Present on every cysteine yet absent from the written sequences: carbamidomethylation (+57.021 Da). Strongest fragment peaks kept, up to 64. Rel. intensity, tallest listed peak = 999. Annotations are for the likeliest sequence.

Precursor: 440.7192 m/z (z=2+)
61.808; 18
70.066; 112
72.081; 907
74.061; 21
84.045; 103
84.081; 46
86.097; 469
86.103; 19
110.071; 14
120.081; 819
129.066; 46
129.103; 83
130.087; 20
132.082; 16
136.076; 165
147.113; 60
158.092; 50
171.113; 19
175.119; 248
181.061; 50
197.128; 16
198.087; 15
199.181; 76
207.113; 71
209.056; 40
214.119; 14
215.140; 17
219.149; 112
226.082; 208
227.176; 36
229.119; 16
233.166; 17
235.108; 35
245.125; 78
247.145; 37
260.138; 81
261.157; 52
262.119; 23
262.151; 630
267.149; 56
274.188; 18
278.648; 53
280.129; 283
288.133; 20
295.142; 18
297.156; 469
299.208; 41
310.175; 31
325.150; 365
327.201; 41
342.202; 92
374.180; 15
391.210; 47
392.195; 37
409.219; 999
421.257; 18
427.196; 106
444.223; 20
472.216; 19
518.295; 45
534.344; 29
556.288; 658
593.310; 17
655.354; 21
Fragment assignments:
- immonium V, 72.081
- a1, 84.045
- immonium F, 120.081
- y1-NH3, 158.092
- y1, 175.119
- a2, 198.087
- int FS-CO, 207.113
- b2-NH3, 209.056
- int NV, 214.119
- int VF-CO, 219.149
- b2, 226.082
- int FS, 235.108
- y2-NH3, 245.125
- int VF, 247.145
- y2, 262.151
- int FF-CO, 267.149
- y4²⁺, 278.648
- int FF, 295.142
- a3, 297.156
- b3, 325.150
- y3-H2O, 391.210
- y3-NH3, 392.195
- y3, 409.219
- a4, 444.223
- b4, 472.216
- y4, 556.288
- y5, 655.354
Putative IDs:
1) (-17.03)-QNVFFSR (high, 99%)
Modifications: cyclisation to pyroglutamate on the N-terminus
Theoretical neutral mass: 879.4239 Da
Precursor error: -0.1 ppm
Matched intensity: 73%
Cleavages seen: 5 of 6
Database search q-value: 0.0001
Protein match: Epimerase family protein SDR39U1 (PSYICH_LOCUS15132, A0A9P0DBH0)
Neutral mass: 879.424 Da
Order taken from the database: Q1-N2

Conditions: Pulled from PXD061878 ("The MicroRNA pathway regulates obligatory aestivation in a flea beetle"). The sample derives from Psylliodes chrysocephalus. Sample conditions: material: whole body, adult females (pool of 4). Proteolytic enzyme: trypsin. Setup: Q Exactive, HCD.